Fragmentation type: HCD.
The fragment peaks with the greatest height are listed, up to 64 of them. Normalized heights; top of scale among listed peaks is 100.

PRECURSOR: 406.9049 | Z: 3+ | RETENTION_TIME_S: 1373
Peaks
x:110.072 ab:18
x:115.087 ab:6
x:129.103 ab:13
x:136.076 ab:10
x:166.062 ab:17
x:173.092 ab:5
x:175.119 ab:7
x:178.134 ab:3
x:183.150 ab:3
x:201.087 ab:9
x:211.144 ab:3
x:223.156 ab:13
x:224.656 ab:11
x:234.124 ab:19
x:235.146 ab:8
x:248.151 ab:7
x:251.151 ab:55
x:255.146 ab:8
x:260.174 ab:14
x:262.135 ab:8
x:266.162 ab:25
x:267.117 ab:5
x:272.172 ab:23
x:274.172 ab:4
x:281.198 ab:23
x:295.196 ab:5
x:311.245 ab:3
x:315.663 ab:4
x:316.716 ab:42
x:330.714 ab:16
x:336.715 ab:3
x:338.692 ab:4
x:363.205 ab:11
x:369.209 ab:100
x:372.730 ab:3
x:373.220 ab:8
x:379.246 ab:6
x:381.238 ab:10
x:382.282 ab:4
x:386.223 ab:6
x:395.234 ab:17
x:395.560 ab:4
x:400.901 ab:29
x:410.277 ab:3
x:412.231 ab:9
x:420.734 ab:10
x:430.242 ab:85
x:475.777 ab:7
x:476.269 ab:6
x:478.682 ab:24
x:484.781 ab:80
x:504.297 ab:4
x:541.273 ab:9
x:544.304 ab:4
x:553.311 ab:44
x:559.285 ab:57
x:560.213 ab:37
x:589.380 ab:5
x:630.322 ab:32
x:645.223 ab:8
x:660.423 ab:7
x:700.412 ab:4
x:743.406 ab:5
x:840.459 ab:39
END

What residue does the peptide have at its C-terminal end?
Arginine, written R.

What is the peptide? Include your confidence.
LHKPLAEGTPR
Certainty: 99%

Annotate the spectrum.
369.209: y(10)+++ | 430.242: y(4) | 484.781: y(9)++ | 559.285: y(5) | 251.151: b(2) | 553.311: y(10)++ | 840.459: y(8) | 630.322: y(6) | 400.901: precursor-H2O+++ | 266.162: HK internal | 272.172: y(2) | 110.072: imm H | 395.234: b(7)++ | 330.714: b(6)++ | 223.156: a(2) | 363.205: y(7)-H2O++ | 420.734: y(8)++ | 412.231: y(4)-H2O | 541.273: y(5)-H2O | 201.087: AE internal | 373.220: y(3) | 255.146: y(2)-NH3 | 475.777: y(9)-H2O++ | 660.423: b(6) | 175.119: y(1) | 476.269: y(9)-NH3++ | 379.246: b(3) | 589.380: b(5) | 173.092: AE-CO internal | 295.196: b(5)++ | 743.406: y(7) | 544.304: y(10)-H2O++ | 315.663: y(6)++ | 211.144: PL internal | 410.277: KPLA internal | 183.150: PL-CO internal